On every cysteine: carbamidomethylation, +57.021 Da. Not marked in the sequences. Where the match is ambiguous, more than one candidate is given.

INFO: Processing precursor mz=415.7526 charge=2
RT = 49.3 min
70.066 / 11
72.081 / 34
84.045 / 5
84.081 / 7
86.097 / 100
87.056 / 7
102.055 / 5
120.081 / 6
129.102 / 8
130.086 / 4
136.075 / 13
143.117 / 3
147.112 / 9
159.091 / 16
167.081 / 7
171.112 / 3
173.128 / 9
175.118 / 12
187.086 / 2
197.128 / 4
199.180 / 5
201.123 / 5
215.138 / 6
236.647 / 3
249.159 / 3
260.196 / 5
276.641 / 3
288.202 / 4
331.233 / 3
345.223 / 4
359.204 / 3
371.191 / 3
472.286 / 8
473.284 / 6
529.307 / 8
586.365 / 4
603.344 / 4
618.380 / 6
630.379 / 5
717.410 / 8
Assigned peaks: y1 (147.112), y2 (260.196), y3 (331.233), y6 (630.379), y7 (717.410), b2 (201.123), y1-H2O (129.102), y1-NH3 (130.086), a2 (173.128), internal GI-CO (143.117), internal GI (171.112), internal GIEA (371.191), imm. E-H2O (84.045), imm. K-NH3 (84.081), imm. L/I (86.097), imm. E (102.055)
Assignment: LSGIEALK, probability 0.99
Elemental formula: C37H67N9O12
Theoretical neutral mass: 829.4909 Da
Error: -0.3 ppm
Matched intensity: 50%
Cleavages seen: 5 of 7
Order not fixed by the main ion series: G3-E5

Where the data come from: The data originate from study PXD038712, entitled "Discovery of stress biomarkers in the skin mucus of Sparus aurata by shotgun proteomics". Organism: Sparus aurata. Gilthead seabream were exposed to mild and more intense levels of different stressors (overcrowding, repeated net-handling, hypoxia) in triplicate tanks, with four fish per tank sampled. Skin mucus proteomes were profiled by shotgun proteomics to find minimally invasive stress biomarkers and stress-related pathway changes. Peptides were generated by digestion with trypsin. The data come from Q Exactive.